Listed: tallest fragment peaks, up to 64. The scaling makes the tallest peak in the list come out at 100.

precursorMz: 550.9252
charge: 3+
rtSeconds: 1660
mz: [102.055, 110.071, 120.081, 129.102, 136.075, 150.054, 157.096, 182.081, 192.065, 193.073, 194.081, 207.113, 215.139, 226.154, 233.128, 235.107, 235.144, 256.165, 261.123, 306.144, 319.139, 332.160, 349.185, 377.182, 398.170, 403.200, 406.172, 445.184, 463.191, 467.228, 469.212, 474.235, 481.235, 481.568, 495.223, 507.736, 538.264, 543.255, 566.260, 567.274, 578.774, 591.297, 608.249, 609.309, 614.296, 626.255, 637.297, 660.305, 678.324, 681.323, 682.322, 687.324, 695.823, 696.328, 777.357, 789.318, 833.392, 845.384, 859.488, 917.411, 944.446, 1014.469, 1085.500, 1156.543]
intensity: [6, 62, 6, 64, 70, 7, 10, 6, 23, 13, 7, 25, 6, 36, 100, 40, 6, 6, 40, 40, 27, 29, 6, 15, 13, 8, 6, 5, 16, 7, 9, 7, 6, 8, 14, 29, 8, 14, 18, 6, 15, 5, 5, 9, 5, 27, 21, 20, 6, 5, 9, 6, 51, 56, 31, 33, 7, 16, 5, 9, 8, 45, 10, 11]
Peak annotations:
m/z 182.081: y1
m/z 319.139: y2
m/z 406.172: y3
m/z 463.191: y4
m/z 626.255: y5
m/z 789.318: y6
m/z 917.411: y7
m/z 1014.469: y8
m/z 507.736: y8 2+
m/z 1085.500: y9
m/z 543.255: y9 2+
m/z 1156.543: y10
m/z 578.774: y10 2+
m/z 660.305: y11 2+
m/z 695.823: y12 2+
m/z 777.357: y13 2+
m/z 261.123: b2
m/z 332.160: b3
m/z 495.223: b4
m/z 566.260: b5
m/z 637.297: b6
m/z 445.184: y4-H2O
m/z 608.249: y5-H2O
m/z 614.296: b11-H2O 2+
m/z 233.128: a2
m/z 467.228: a4
m/z 538.264: a5
m/z 207.113: YA-CO internal
m/z 226.154: PK internal
m/z 235.107: YA internal
m/z 306.144: AYA internal
m/z 377.182: AYAA internal
m/z 398.170: YAY internal
m/z 403.200: YAAP internal
m/z 110.071: imm H
m/z 136.075: imm Y
m/z 696.328: y12 2+ M+1
Best candidate: PYAYAAPKYYGSHY (high)
Formula: C81H103N17O21
Error: +1.4 ppm
Intensity explained: 78%
Backbone bonds with an ion: 13 of 13

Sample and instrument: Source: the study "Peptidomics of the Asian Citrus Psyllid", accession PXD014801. Sample origin: Diaphorina citri. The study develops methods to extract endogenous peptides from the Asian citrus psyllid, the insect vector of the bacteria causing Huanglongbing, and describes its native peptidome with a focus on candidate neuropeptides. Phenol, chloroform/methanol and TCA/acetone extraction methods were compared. The peptides under study were measured in the absence of a protease digestion step. Acquired on Orbitrap Fusion Lumos.